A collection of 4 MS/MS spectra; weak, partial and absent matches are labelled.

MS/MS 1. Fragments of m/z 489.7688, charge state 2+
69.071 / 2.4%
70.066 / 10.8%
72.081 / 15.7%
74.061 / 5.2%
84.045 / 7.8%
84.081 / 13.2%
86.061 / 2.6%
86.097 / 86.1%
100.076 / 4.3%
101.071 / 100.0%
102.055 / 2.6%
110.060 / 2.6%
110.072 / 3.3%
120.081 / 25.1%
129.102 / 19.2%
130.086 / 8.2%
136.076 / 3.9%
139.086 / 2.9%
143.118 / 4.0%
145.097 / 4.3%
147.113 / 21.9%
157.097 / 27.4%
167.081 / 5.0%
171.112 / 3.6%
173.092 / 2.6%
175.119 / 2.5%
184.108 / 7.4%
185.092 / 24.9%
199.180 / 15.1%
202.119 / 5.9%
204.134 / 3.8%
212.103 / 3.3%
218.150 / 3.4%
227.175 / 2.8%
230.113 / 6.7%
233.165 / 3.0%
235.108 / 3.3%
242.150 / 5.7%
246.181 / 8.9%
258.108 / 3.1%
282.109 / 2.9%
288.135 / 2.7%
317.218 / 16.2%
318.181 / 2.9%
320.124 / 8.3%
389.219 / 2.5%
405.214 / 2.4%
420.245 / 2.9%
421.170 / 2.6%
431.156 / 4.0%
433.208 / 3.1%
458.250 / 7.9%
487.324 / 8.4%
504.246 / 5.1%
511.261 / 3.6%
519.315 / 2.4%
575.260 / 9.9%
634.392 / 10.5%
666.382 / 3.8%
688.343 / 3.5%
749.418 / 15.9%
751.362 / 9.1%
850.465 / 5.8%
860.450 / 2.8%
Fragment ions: {"y(1)": 147.113, "y(2)": 246.181, "y(3)": 317.218, "y(5)": 487.324, "y(6)": 634.392, "y(7)": 749.418, "y(8)": 850.465, "b(2)": 230.113, "y(1)-H2O": 129.102, "y(1)-NH3": 130.086, "b(2)-H2O": 212.103, "a(1)": 101.071, "a(2)": 202.119, "internal GI-CO": 143.118, "internal GI": 171.112, "internal GIA": 242.150, "internal FGI": 318.181, "internal DFG": 320.124, "internal FGIA": 389.219, "internal TDFG": 421.170, "internal DFGI": 433.208, "V immonium": 72.081, "T immonium": 74.061, "K-NH3 immonium": 84.081, "L/I immonium": 86.097, "F immonium": 120.081}
Proposed sequence: [+57.0215]-ATDFGIAVK
Confidence in the match: strong
Close rivals: none close
Protein: Membrane-associated protease 1 (RIL182_02786, C7GEF0)
Organism: Roseburia intestinalis

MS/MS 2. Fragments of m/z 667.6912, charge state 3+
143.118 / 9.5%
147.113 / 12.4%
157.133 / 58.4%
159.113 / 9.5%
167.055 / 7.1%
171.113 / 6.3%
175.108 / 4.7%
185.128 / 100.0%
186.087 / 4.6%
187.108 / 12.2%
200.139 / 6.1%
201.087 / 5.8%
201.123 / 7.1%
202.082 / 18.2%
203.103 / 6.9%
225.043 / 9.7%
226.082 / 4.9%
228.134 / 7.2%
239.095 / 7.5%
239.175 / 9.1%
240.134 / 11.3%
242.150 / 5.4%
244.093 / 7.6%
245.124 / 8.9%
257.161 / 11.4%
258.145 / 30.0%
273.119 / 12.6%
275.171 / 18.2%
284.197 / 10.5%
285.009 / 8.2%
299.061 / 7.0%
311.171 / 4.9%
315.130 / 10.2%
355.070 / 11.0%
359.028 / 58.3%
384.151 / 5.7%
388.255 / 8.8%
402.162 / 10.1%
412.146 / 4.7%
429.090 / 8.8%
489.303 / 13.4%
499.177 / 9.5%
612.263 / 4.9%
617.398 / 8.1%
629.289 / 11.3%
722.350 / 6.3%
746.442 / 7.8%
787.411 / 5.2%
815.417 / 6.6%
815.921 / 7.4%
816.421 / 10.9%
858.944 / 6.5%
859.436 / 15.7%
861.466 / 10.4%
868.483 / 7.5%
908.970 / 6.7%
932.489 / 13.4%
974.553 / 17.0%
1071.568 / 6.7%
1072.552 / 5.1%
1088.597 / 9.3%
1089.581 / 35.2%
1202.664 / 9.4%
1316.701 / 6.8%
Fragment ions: {"y(1)": 147.113, "y(2)": 275.171, "y(3)": 388.255, "y(4)": 489.303, "y(5)": 617.398, "y(6)": 746.442, "y(7)": 861.466, "y(8)": 974.553, "y(9)": 1089.581, "y(10)": 1202.664, "y(11)": 1316.701, "y(14)++": 787.411, "y(15)++": 815.921, "y(16)++": 859.436, "y(17)++": 908.970, "b(2)": 185.128, "b(3)": 284.197, "y(2)-H2O": 257.161, "y(2)-NH3": 258.145, "y(9)-H2O": 1071.568, "y(9)-NH3": 1072.552, "a(2)": 157.133, "internal AV-CO": 143.118, "internal VS-CO": 159.113, "internal AV": 171.113, "internal GGA": 186.087, "internal VS": 187.108, "internal NI-CO": 200.139, "internal AE": 201.087, "internal SGG": 202.082, "internal EN-H2O": 226.082, "internal NI": 228.134, "internal IQ": 242.150, "internal EN": 244.093, "internal SGGA": 273.119, "internal AEN": 315.130, "y(15)++ isotope": 816.421}
Proposed sequence: LAVSGGAENIN[+0.9840]LDEKTIQK
Confidence in the match: strong
Close rivals: none close
Protein: Membrane-associated protease 1 (RIL182_02786, C7GEF0)
Organism: Roseburia intestinalis

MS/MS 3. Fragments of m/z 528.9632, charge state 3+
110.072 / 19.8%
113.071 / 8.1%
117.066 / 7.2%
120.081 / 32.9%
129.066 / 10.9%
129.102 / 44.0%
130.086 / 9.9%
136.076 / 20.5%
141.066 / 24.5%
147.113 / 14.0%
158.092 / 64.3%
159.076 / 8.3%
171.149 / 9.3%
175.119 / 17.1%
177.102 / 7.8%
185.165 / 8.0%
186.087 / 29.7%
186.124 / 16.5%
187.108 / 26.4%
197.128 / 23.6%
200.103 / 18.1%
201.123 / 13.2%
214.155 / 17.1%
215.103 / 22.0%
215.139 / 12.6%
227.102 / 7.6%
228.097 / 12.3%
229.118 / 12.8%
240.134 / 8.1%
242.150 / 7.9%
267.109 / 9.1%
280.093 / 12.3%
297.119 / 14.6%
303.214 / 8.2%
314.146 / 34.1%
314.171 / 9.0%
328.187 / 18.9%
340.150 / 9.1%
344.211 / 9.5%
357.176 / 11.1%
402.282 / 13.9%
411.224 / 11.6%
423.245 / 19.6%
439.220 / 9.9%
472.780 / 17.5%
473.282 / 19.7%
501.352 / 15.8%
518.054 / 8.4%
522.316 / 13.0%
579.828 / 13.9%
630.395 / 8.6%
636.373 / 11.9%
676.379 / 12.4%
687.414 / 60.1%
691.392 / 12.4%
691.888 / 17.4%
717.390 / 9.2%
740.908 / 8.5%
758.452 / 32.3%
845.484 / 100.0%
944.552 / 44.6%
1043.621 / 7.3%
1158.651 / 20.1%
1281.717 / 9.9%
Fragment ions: {"y(1)": 147.113, "y(2)": 303.214, "y(3)": 402.282, "y(4)": 501.352, "y(5)": 630.395, "y(6)": 687.414, "y(6)++": 344.211, "y(7)": 758.452, "y(8)": 845.484, "y(8)++": 423.245, "y(9)": 944.552, "y(9)++": 472.780, "y(10)": 1043.621, "y(10)++": 522.316, "y(11)": 1158.651, "y(11)++": 579.828, "y(12)++": 636.373, "b(2)": 186.087, "b(3)": 314.146, "y(1)-H2O": 129.102, "y(1)-NH3": 130.086, "y(13)-H2O++": 691.392, "y(13)-NH3++": 691.888, "b(3)-NH3": 297.119, "a(2)": 158.092, "internal AG": 129.066, "internal SA-H2O": 141.066, "internal SA": 159.076, "internal VS": 187.108, "internal AQ": 200.103, "internal ID-CO": 201.123, "internal QI-CO": 214.155, "internal DV": 215.103, "internal ID": 229.118, "internal QI": 242.150, "internal DVV": 314.171, "internal IDV": 328.187, "internal QID": 357.176, "y(9)++ isotope": 473.282}
Proposed sequence: NAQIDVVSAGQ[+0.9840]VVRK
Confidence in the match: very strong
Close rivals: none close
Protein: Membrane-associated protease 1 (RIL182_02786, C7GEF0)
Organism: Roseburia intestinalis

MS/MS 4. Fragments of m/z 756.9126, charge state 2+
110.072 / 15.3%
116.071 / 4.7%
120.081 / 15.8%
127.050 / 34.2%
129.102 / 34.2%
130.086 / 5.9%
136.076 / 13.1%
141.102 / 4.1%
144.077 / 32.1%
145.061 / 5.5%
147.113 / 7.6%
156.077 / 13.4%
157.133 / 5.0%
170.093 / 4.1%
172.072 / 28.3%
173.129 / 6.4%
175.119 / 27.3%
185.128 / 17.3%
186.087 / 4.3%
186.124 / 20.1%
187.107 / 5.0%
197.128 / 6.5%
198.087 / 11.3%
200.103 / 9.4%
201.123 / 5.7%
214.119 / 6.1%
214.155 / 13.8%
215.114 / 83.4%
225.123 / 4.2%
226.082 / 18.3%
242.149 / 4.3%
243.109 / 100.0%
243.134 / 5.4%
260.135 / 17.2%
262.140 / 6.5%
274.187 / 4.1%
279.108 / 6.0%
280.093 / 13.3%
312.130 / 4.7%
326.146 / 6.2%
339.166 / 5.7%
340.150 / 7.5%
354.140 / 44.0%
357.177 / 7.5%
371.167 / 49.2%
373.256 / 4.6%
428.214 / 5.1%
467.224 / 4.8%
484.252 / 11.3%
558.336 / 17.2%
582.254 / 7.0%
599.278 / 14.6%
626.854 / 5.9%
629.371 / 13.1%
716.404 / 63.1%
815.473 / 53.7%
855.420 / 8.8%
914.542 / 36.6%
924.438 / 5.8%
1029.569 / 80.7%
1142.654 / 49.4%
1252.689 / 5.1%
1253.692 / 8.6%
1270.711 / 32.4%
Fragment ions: {"y(1)": 175.119, "y(2)": 274.187, "y(3)": 373.256, "y(5)": 558.336, "y(6)": 629.371, "y(7)": 716.404, "y(8)": 815.473, "y(9)": 914.542, "y(10)": 1029.569, "y(11)": 1142.654, "y(12)": 1270.711, "b(1)": 172.072, "b(2)": 243.109, "b(3)": 371.167, "b(4)": 484.252, "b(5)": 599.278, "y(12)-NH3": 1253.692, "y(12)-H2O++": 626.854, "b(2)-NH3": 226.082, "b(3)-NH3": 354.140, "b(4)-NH3": 467.224, "b(5)-NH3": 582.254, "a(1)": 144.077, "a(2)": 215.114, "internal GQ": 186.087, "internal VS": 187.107, "internal AQ": 200.103, "internal QI-CO": 214.155, "internal QI": 242.149, "internal QID": 357.177, "internal AQID": 428.214}
Proposed sequence: [+57.0215]-NAQIDVVSAGQVVR
Confidence in the match: moderate
Close rivals: none close

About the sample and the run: The analysed material came from Roseburia intestinalis L1-82. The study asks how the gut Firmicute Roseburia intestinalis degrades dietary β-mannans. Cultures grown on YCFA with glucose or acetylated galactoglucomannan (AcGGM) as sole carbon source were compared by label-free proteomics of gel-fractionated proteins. Enzyme: trypsin. Which instrument and fragmentation? Q Exactive and HCD.